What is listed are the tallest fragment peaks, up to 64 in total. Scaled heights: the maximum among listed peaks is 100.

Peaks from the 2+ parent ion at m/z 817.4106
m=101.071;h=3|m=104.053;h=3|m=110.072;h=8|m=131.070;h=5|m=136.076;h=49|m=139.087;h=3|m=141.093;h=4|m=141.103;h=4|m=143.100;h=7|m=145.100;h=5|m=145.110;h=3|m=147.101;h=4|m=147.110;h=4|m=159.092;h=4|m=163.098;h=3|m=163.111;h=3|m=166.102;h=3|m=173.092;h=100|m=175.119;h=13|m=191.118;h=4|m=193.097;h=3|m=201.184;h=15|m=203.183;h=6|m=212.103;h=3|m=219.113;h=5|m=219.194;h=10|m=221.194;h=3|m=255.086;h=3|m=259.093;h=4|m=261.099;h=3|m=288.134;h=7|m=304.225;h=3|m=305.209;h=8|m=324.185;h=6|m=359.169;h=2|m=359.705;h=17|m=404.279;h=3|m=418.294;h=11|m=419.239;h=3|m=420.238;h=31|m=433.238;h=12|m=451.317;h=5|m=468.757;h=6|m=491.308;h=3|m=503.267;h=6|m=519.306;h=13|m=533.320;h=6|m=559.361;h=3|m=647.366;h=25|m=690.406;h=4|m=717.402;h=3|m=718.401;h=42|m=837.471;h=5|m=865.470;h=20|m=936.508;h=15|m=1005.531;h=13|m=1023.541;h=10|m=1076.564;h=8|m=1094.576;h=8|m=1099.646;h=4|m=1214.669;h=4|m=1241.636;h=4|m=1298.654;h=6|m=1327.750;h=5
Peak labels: 173.09 y2 +PG, 420.24 b1 +[iTRAQ8plex]-D, 519.31 b2 +V, 647.37 b3 +Q, 718.40 b4 +A, 865.47 b5 +F, 936.51 b6 +A, 1023.54 b7 +S, 1094.58 b8 +A, 1241.64 b9 +F, 1298.65 b10 +G, 1005.53 b7-18, 1076.56 b8-18, 491.31 a2, 690.41 a4, 837.47 a5, 191.12 int. AF-28, 219.11 int. AF, 101.07 immonium Q, 136.08 immonium Y, 305.21 whole tag
Possible peptides:
1. [iTRAQ8plex]-DVQAFASAFGYPG - 0.99
Mods: an iTRAQ 8-plex tag on the N-terminus; Calculated monoisotopic mass: 1632.8091 Da; Cleavages seen: 11 of 12; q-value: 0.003; Measured neutral mass: 1632.807 Da; Residues whose order the peaks leave open: P12-G13

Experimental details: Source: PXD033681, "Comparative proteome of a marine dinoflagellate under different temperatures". The sample was sourced from Prorocentrum donghaiense. The study asks how temperature changes the proteome of the marine dinoflagellate Prorocentrum donghaiense. Cultures were acclimated semi-continuously at 19, 22, 25 and 28 °C, and two biological replicates per temperature were combined in one iTRAQ 8-plex set that was fractionated before LC-MS/MS. Sample conditions: material: cells; medium: K medium in filtered seawater (30 psu); itraq mix: 19, 22, 25 and 28 °C, two biological replicates each. Peptides were produced with trypsin as the protease. Fragmentation: HCD; instrument: Q Exactive.